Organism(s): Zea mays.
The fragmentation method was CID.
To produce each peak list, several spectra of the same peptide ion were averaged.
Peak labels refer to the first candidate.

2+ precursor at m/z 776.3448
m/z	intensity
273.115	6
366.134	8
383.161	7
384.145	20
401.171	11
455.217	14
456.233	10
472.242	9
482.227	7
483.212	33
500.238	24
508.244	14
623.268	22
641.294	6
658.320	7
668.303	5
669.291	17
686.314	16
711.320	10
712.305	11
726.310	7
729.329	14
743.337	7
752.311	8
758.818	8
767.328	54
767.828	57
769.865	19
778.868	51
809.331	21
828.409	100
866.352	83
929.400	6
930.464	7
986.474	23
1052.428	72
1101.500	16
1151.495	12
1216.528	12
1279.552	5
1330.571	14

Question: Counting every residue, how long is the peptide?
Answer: It has 14 residues.

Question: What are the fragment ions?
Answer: 508.244: y4, 623.268: y5 +N(deam), 752.311: y6 +E, 809.331: y7 +G, 866.352: y8 +G, 1052.428: y9 +W, 1151.495: y10 +V, 1279.552: y11 +Q, 712.305: y13²⁺ +GS, 273.115: b3 +QGS, 401.171: b4 +Q, 500.238: b5 +V, 686.314: b6 +W, 743.337: b7 +G, 929.400: b9 +GE, 383.161: b4-H2O, 384.145: b4-NH3, 482.227: b5-H2O, 483.212: b5-NH3, 668.303: b6-H2O, 669.291: b6-NH3, 726.310: b7-NH3, 472.242: a5, 658.320: a6, 767.328: parent-H2O²⁺, 767.828: parent-NH3²⁺

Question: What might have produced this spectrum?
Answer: QGSQVWGGEN(deam)GFER
How sure: 99%

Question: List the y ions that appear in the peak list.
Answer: y4, y5, y6, y7, y8, y9, y10, y11 and y13.